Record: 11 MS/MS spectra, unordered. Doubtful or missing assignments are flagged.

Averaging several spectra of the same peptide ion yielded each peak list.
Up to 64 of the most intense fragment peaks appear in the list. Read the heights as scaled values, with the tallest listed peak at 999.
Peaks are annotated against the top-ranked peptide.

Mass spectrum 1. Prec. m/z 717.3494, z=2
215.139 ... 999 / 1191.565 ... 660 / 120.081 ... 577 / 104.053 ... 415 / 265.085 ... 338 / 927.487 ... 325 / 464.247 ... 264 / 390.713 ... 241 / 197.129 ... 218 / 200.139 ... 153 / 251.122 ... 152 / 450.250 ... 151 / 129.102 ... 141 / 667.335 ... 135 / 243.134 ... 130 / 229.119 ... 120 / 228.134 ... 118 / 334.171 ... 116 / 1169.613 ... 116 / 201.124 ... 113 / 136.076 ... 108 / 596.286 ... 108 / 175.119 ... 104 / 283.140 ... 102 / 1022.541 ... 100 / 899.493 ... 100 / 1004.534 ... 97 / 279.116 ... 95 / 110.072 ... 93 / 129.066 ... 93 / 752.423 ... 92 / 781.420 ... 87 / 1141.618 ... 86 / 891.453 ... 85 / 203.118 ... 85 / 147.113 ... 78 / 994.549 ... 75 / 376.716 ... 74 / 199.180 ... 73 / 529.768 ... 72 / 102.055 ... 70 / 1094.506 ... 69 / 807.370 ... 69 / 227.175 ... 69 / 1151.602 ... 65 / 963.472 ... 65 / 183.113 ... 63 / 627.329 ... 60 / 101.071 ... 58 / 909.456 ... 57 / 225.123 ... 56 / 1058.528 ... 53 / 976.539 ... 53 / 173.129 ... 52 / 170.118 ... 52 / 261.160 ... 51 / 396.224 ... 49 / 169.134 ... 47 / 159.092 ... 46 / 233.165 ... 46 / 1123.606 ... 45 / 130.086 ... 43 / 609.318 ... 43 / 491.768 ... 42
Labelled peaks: [(265.09, "y2 +MD"), (807.37, "y7"), (963.47, "y8 +R"), (1094.51, "y9 +M"), (1191.57, "y10 +P"), (596.29, "y10++"), (243.13, "b2 +EI"), (627.33, "b5 +PMR"), (909.46, "b8 +PGQ"), (1022.54, "b9 +L"), (1169.61, "b10 +F"), (225.12, "b2-H2O"), (609.32, "b5-H2O"), (891.45, "b8-H2O"), (1004.53, "b9-H2O"), (1151.60, "b10-H2O"), (102.06, "a1"), (215.14, "a2"), (994.55, "a9"), (1141.62, "a10"), (233.17, "int(LF-CO)"), (251.12, "int(FM-CO)"), (261.16, "int(LF)"), (279.12, "int(FM)"), (283.14, "int(PGQ)"), (396.22, "int(PGQL)"), (667.34, "int(PMRPGQ)"), (101.07, "immonium Q"), (104.05, "immonium M"), (120.08, "immonium F")]
Candidates:
1. EIPMRPGQLFMD - high
Modified residues: none; Calculated monoisotopic mass: 1432.6843 Da

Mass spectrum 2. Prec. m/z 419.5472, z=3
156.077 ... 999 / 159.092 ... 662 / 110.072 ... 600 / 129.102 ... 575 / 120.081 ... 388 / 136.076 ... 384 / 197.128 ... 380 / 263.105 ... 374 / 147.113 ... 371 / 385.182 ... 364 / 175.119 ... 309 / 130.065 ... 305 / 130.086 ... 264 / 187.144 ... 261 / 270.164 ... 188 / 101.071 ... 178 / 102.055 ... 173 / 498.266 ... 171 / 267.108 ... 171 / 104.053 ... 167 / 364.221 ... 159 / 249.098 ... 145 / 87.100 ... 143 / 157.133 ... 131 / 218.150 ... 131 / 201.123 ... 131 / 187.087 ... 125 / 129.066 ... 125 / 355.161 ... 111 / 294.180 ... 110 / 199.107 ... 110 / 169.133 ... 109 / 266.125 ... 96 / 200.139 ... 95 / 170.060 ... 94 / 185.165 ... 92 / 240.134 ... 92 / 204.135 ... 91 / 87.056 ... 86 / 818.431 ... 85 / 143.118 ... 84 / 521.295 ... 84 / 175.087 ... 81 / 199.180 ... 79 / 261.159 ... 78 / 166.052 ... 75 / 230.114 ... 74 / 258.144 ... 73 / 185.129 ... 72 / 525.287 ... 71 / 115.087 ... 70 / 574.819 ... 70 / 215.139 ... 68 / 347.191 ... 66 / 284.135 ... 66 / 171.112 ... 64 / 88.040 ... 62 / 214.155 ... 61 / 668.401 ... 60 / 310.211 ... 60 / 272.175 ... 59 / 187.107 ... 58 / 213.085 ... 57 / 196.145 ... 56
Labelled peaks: [(156.08, "y1 +H"), (284.14, "y2 +Q"), (385.18, "y3 +T"), (498.27, "y4 +I"), (258.14, "b2 +EK"), (187.09, "b3++ +D"), (266.13, "y2-H2O"), (267.11, "y2-NH3"), (240.13, "b2-H2O"), (355.16, "b3-H2O"), (102.06, "a1"), (88.04, "immonium D"), (101.07, "immonium Q"), (110.07, "immonium H"), (159.09, "immonium W")]
Candidates:
1. EKDLSWITQH - high
Modified residues: none; Calculated monoisotopic mass: 1255.6197 Da

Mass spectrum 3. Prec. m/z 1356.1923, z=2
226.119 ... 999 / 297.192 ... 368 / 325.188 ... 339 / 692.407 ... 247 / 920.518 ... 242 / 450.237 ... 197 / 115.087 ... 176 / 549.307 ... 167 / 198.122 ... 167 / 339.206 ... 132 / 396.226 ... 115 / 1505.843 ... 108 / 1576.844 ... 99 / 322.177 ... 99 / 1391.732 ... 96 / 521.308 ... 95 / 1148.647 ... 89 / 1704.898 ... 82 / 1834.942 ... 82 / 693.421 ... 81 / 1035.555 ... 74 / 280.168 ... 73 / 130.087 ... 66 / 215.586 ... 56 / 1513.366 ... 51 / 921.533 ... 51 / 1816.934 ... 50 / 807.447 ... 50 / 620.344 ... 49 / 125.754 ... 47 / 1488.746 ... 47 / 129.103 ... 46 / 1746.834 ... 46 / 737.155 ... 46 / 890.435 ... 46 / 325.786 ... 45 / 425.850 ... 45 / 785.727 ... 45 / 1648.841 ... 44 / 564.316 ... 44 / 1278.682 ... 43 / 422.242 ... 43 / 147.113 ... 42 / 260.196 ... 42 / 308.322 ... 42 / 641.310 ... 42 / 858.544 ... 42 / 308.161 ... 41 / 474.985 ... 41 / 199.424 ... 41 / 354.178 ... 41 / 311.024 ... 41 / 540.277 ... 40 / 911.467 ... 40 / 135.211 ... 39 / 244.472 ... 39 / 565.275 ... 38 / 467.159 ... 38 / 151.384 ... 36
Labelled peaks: [(147.11, "y1 +K"), (260.20, "y2 +L"), (692.41, "y5 +REF"), (807.45, "y6 +D"), (920.52, "y7 +L"), (1035.56, "y8 +D"), (1148.65, "y9 +L"), (1505.84, "y12 +LN[+0.9840]E"), (1576.84, "y13 +A"), (1834.94, "y15 +EE"), (322.18, "b3 +E[-18.0106]IP"), (450.24, "b4 +Q"), (549.31, "b5 +V"), (620.34, "b6 +A"), (129.10, "y1-H2O"), (130.09, "y1-NH3"), (1488.75, "y12-NH3"), (1816.93, "y15-H2O"), (422.24, "a4"), (521.31, "a5"), (325.19, "int(PQV)"), (339.21, "int(IPQ)"), (396.23, "int(PQVA)"), (540.28, "int(PQVAGS)"), (693.42, "y5 isotope"), (921.53, "y7 isotope")]
Candidates:
1. E[-18.0106]IPQVAGSLEEALN[+0.9840]ELDLDREFLK - high
Modified residues: cyclisation to pyroglutamate on E1 and deamidation on N14; Calculated monoisotopic mass: 2710.3701 Da

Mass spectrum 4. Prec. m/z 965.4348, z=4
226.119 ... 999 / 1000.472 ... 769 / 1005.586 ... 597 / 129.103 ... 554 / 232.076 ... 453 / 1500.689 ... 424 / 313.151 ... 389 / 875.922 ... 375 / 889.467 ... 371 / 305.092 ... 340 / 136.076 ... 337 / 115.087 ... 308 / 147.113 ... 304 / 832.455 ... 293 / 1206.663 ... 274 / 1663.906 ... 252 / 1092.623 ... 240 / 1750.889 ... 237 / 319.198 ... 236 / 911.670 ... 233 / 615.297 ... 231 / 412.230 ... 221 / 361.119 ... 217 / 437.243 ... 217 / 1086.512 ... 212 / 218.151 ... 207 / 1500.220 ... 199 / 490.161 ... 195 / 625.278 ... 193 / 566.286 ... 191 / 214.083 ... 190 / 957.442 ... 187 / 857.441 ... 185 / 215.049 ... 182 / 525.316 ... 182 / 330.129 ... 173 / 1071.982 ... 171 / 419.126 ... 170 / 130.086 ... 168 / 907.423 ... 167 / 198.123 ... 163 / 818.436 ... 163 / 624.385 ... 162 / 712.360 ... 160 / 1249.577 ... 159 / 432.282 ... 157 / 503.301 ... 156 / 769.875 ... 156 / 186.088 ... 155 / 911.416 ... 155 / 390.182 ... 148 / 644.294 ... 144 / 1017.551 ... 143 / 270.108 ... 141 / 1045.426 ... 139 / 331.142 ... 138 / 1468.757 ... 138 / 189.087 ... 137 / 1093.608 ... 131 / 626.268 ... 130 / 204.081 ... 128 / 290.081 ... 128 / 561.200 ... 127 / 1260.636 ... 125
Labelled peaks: [(147.11, "y1 +K"), (218.15, "y2 +A"), (319.20, "y3 +T"), (432.28, "y4 +L"), (818.44, "y7 +EQE"), (889.47, "y8 +A"), (1017.55, "y9 +K"), (1260.64, "y11 +NE"), (712.36, "y12++ +Y"), (769.88, "y13++ +D"), (875.92, "y15++ +PD"), (957.44, "y16++ +Y"), (1500.69, "y25++"), (911.42, "y31++++"), (129.10, "y1-H2O"), (130.09, "y1-NH3"), (189.09, "a2"), (305.09, "int(SC[+57.0215]G)"), (313.15, "int(PQS)"), (331.14, "int(C[+57.0215]GL)"), (437.24, "int(PPIE)"), (566.29, "int(PPIEE)"), (136.08, "immonium Y"), (911.67, "y31++++ isotope")]
Candidates:
1. DTPQSC[+57.0215]GLPPIEEYKN[+0.9840]DYPDDYNEKAEQELTAK - fairly high
Modified residues: carbamidomethylation on C6 and deamidation on N16; Calculated monoisotopic mass: 3857.7102 Da

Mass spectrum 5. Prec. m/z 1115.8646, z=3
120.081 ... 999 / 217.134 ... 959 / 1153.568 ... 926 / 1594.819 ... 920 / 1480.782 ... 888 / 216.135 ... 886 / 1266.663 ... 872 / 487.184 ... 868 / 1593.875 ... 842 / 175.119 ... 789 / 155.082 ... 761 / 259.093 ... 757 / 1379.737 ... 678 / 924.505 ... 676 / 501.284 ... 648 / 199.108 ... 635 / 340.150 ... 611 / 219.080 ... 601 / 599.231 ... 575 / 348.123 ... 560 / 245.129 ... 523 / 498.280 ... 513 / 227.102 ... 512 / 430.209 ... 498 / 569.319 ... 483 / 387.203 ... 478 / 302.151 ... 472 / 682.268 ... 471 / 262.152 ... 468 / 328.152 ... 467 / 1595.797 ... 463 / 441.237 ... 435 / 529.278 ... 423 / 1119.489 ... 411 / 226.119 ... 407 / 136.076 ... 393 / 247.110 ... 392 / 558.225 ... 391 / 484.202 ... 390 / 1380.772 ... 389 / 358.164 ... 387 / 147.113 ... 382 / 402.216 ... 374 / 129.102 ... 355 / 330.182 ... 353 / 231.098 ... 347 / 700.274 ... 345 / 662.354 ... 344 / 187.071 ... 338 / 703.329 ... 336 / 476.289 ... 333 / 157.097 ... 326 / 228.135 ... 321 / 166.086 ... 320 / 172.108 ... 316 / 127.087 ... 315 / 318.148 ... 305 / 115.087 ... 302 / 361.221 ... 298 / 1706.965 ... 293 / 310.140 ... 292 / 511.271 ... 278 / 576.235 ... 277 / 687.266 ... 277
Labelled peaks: [(175.12, "y1 +R"), (262.15, "y2 +S"), (361.22, "y3 +V"), (498.28, "y4 +H"), (569.32, "y5 +A"), (924.51, "y8 +NQL"), (259.09, "b2 +EE"), (358.16, "b3 +V"), (576.24, "b5 +M[+15.9949]A"), (245.13, "y2-NH3"), (172.11, "y3-H2O++"), (511.27, "y9-H2O++"), (340.15, "b3-H2O"), (487.18, "b4-H2O"), (558.23, "b5-H2O"), (687.27, "b6-H2O"), (231.10, "a2"), (318.15, "int(VM[+15.9949]A)"), (348.12, "int(M[+15.9949]AE)"), (484.20, "int(PEAGE)"), (599.23, "int(PEAGED)"), (136.08, "immonium Y")]
Candidates:
1. EEVM[+15.9949]AEYAPEAGEDTILTLLN[+0.9840]DNQLAHVSR - medium
2. EEVM[+15.9949]AEYAPEAGEDTILTLLNDN[+0.9840]QLAHVSR - very low
The fragments leave the site open.

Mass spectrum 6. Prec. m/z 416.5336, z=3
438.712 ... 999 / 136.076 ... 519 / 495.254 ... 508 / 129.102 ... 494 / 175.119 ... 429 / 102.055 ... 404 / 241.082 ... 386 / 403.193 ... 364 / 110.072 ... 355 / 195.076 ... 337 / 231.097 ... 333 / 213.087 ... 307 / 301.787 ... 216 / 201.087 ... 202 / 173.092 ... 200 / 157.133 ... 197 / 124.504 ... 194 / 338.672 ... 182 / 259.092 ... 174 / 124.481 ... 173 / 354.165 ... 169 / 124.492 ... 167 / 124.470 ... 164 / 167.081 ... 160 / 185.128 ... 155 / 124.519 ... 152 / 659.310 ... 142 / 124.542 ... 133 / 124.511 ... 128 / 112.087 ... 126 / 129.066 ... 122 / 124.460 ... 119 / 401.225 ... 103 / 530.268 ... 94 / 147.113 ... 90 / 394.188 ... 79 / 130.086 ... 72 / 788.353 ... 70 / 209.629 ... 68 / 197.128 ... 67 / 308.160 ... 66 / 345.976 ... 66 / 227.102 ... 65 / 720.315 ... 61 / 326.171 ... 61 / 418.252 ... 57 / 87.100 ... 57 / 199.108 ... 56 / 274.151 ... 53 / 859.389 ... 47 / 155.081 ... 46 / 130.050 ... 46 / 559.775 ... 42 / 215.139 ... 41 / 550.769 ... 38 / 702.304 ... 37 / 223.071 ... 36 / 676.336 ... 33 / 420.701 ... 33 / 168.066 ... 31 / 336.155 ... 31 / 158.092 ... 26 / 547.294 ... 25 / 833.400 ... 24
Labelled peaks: [(175.12, "y1 +R"), (418.25, "y3 +SR"), (209.63, "y3++"), (547.29, "y4 +E"), (274.15, "y4++"), (676.34, "y5 +E"), (338.67, "y5++"), (403.19, "y6++ +E"), (438.71, "y7++ +A"), (495.25, "y8++ +L"), (559.78, "y9++ +E"), (259.09, "b2 +EE"), (158.09, "y1-NH3"), (401.23, "y3-NH3"), (530.27, "y4-NH3"), (659.31, "y5-NH3"), (788.35, "y6-NH3"), (394.19, "y6-H2O++"), (859.39, "y7-NH3"), (550.77, "y9-H2O++"), (241.08, "b2-H2O"), (354.17, "b3-H2O"), (102.06, "a1"), (231.10, "a2"), (157.13, "int(LA-CO)"), (173.09, "int(AE-CO)"), (185.13, "int(LA)"), (201.09, "int(AE)"), (112.09, "immonium R-NH3")]
Candidates:
1. EELAEEESRR - high
Modified residues: none; Calculated monoisotopic mass: 1246.5790 Da

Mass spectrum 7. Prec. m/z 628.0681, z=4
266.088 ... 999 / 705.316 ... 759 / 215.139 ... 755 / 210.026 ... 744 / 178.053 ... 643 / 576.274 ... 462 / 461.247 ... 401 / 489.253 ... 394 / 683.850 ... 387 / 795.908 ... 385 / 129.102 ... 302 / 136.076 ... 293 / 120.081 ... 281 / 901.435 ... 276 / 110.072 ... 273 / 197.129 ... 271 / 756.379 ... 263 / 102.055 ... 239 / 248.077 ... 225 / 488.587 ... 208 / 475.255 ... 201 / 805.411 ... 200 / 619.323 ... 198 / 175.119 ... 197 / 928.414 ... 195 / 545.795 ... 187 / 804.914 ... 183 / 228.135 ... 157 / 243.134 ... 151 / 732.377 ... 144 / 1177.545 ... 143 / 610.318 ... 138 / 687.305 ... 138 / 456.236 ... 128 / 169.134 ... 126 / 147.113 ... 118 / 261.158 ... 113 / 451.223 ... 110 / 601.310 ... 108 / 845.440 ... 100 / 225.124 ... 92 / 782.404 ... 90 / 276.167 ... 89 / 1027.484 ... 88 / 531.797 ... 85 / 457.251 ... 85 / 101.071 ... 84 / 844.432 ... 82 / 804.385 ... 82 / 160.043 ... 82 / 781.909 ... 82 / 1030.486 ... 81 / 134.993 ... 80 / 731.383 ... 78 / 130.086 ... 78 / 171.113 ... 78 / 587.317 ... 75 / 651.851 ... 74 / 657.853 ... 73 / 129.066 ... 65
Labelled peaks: [(175.12, "y1 +R"), (276.17, "y2 +T"), (461.25, "y4 +GQ"), (576.27, "y5 +D"), (705.32, "y6 +E"), (804.39, "y7 +V"), (901.44, "y8 +P"), (451.22, "y8++"), (1030.49, "y9 +E"), (1177.55, "y10 +F"), (756.38, "y20+++"), (243.13, "b2 +EL"), (610.32, "b11++"), (804.91, "b14++ +IFE"), (687.31, "y6-H2O"), (225.12, "b2-H2O"), (601.31, "b11-H2O++"), (657.85, "b12-H2O++"), (731.38, "b13-H2O++"), (795.91, "b14-H2O++"), (102.06, "a1"), (215.14, "a2"), (169.13, "int(PV-CO)"), (197.13, "int(PV)"), (261.16, "int(IF)"), (101.07, "immonium Q"), (110.07, "immonium H"), (120.08, "immonium F"), (805.41, "b14++ isotope")]
Candidates:
1. ELPTGRPAM[+15.9949]LHIFEPVEDGQTR - high
Modified residues: oxidation on M9; Calculated monoisotopic mass: 2508.2431 Da

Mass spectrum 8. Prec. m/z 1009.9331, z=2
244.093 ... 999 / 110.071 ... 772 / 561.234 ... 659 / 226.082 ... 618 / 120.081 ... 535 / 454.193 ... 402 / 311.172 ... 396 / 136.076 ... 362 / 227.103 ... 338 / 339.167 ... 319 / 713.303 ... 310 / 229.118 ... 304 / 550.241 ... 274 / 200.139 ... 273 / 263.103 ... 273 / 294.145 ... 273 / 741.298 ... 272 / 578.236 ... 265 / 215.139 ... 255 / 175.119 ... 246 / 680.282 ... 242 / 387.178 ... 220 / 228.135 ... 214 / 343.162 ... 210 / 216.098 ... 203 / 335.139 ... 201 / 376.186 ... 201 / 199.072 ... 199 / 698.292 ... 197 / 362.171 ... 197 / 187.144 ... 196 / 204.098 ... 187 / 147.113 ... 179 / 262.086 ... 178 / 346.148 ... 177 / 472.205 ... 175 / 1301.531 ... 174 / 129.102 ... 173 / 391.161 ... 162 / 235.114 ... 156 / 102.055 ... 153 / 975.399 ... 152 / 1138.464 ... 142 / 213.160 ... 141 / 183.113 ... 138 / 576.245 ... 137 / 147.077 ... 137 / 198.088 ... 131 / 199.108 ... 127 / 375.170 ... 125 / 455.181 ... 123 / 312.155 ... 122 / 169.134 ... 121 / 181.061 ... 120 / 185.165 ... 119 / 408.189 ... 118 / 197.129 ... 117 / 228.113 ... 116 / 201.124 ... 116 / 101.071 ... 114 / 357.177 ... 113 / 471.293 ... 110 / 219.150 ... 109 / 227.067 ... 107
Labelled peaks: [(147.08, "y1 +Q"), (204.10, "y2 +G"), (335.14, "y3 +M"), (561.23, "y5 +PE"), (698.29, "y6 +H"), (975.40, "y9 +GGY"), (1138.46, "y10 +Y"), (1301.53, "y11 +Y"), (244.09, "b2 +EN"), (357.18, "b3 +I"), (472.21, "b4 +D"), (680.28, "y6-H2O"), (226.08, "b2-H2O"), (227.07, "b2-NH3"), (339.17, "b3-H2O"), (454.19, "b4-H2O"), (455.18, "b4-NH3"), (102.06, "a1"), (216.10, "a2"), (199.11, "int(PE-CO)"), (200.14, "int(NI-CO)"), (201.12, "int(ID-CO)"), (227.10, "int(PE)"), (228.14, "int(NI)"), (229.12, "int(ID)"), (263.10, "int(DF)"), (343.16, "int(NID)"), (362.17, "int(DFV)"), (376.19, "int(IDF)"), (101.07, "immonium Q"), (110.07, "immonium H"), (120.08, "immonium F"), (136.08, "immonium Y")]
Candidates:
1. ENIDFVYYGGYHPEMGQ - high
Modified residues: none; Calculated monoisotopic mass: 2017.8516 Da

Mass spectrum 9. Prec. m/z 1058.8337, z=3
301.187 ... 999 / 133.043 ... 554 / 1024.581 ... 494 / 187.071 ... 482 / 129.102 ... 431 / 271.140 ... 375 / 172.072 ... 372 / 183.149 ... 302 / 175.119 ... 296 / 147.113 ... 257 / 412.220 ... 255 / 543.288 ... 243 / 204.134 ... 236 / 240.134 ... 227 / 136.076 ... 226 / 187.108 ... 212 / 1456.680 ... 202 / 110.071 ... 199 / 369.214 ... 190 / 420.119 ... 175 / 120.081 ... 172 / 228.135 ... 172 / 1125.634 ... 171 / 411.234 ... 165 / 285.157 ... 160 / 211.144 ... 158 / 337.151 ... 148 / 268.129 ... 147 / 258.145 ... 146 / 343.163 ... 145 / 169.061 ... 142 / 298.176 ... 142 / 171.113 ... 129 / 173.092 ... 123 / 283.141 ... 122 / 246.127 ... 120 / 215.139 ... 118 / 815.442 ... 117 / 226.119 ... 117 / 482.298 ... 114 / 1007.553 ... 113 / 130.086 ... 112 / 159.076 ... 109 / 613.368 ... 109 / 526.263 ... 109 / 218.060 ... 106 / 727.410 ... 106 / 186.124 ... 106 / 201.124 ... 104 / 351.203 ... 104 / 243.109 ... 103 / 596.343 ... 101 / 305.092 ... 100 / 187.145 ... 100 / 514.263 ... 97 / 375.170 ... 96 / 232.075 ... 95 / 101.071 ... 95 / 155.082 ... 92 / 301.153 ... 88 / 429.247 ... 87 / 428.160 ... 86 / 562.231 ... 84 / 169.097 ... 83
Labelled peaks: [(147.11, "y1 +K"), (204.13, "y2 +G"), (301.19, "y3 +P"), (429.25, "y4 +Q"), (543.29, "y5 +N"), (727.41, "y7 +AL"), (1024.58, "y10 +PIS"), (1125.63, "y11 +T"), (187.07, "b2 +EG"), (129.10, "y1-H2O"), (130.09, "y1-NH3"), (186.12, "y2-H2O"), (187.11, "y2-NH3"), (411.23, "y4-H2O"), (412.22, "y4-NH3"), (526.26, "y5-NH3"), (1007.55, "y10-NH3"), (169.06, "b2-H2O"), (268.13, "b3-H2O"), (428.16, "b4-H2O"), (159.08, "a2"), (258.15, "a3"), (283.14, "int(QPG)"), (285.16, "int(GLN)"), (298.18, "int(PIS)"), (301.15, "int(N[+0.9840]GK)"), (305.09, "int(C[+57.0215]GS)"), (369.21, "int(PISA)"), (375.17, "int(C[+57.0215]IT)"), (420.12, "int(C[+57.0215]GSD)"), (482.30, "int(PISAL)"), (596.34, "int(PISALN)"), (101.07, "immonium Q"), (133.04, "immonium C(cam)")]
Candidates:
1. EGVC[+57.0215]GSDGLNMN[+0.9840]GKN[+0.9840]GLAC[+57.0215]ITPISALNQPGK - medium
2. EGVC[+57.0215]GSDGLN[+0.9840]MNGKN[+0.9840]GLAC[+57.0215]ITPISALNQPGK - very low
3. EGVC[+57.0215]GSDGLN[+0.9840]MN[+0.9840]GKNGLAC[+57.0215]ITPISALNQPGK - very low
The fragments leave the site open.

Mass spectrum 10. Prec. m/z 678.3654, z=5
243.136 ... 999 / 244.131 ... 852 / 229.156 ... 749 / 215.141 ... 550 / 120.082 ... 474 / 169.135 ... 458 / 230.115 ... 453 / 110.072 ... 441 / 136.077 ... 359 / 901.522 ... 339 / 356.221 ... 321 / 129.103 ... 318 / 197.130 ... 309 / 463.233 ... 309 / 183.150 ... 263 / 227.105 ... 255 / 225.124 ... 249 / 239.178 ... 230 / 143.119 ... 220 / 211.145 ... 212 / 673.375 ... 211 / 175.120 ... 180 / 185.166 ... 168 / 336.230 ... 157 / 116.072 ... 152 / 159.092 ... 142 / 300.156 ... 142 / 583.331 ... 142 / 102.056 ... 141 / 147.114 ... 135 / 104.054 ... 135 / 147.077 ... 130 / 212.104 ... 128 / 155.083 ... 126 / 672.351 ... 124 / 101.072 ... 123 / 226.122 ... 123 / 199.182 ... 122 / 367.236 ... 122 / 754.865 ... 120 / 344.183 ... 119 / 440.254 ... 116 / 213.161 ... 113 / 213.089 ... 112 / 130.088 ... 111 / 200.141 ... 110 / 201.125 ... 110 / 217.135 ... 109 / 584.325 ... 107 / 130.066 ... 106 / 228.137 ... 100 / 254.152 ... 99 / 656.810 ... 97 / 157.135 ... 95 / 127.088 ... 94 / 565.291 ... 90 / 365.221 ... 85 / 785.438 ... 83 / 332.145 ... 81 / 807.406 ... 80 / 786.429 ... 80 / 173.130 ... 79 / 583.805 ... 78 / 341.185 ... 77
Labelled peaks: [(147.11, "y1 +K"), (672.35, "y6"), (785.44, "y7 +L"), (243.14, "b2 +EL"), (300.16, "b3 +G"), (129.10, "y1-H2O"), (130.09, "y1-NH3"), (225.12, "b2-H2O"), (102.06, "a1"), (215.14, "a2"), (367.24, "int(GIPV)"), (104.05, "immonium M"), (110.07, "immonium H"), (136.08, "immonium Y"), (786.43, "y7 isotope")]
Candidates:
1. ELGIPVN[+0.9840]SEPADYREIHIALLTGLLSHIGMK - low

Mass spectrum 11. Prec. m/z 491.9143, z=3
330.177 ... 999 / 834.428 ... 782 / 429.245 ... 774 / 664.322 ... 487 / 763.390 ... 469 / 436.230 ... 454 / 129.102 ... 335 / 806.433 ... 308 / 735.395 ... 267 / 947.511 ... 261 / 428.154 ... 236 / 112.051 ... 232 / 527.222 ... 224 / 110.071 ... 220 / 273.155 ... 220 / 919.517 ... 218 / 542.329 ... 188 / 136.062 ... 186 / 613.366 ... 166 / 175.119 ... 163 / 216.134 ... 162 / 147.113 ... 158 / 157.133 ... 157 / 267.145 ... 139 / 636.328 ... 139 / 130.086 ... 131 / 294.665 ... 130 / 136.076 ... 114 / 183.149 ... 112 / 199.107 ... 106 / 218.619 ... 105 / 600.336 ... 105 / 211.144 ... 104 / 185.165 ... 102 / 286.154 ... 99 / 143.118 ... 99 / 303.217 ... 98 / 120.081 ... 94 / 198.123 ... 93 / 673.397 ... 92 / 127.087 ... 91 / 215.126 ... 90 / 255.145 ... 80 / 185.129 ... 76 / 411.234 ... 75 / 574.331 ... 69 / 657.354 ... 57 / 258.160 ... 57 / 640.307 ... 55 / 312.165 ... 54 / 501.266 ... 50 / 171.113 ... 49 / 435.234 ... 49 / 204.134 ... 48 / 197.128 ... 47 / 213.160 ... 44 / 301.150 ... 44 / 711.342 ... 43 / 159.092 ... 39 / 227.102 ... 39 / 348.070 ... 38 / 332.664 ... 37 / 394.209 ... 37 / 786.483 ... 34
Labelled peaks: [(147.11, "y1 +K"), (428.15, "y4 +GGS[+79.9663]"), (527.22, "y5 +V"), (640.31, "y6 +I"), (711.34, "y7 +A"), (436.23, "b4"), (218.62, "b4++"), (267.15, "b5++ +P"), (664.32, "b6 +M"), (332.66, "b6++"), (763.39, "b7 +V"), (834.43, "b8 +A"), (947.51, "b9 +I"), (129.10, "y1-H2O"), (130.09, "y1-NH3"), (216.13, "y2-H3PO4"), (273.16, "y3-H3PO4"), (330.18, "y4-H3PO4"), (429.25, "y5-H3PO4"), (215.13, "y5-H3PO4++"), (542.33, "y6-H3PO4"), (613.37, "y7-H3PO4"), (636.33, "a6"), (735.40, "a7"), (806.43, "a8"), (919.52, "a9"), (143.12, "int(VA-CO)"), (157.13, "int(AI-CO)"), (171.11, "int(VA)"), (185.13, "int(AI)"), (185.17, "int(IV-CO)"), (213.16, "int(IV)")]
Candidates:
1. E[-18.0106]PARPMVAIVGGS[+79.9663]K - high
Modified residues: cyclisation to pyroglutamate on E1 and phosphorylation on S13; Calculated monoisotopic mass: 1472.7211 Da

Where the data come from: The sample was sourced from Escherichia coli. Fragmentation | HCD.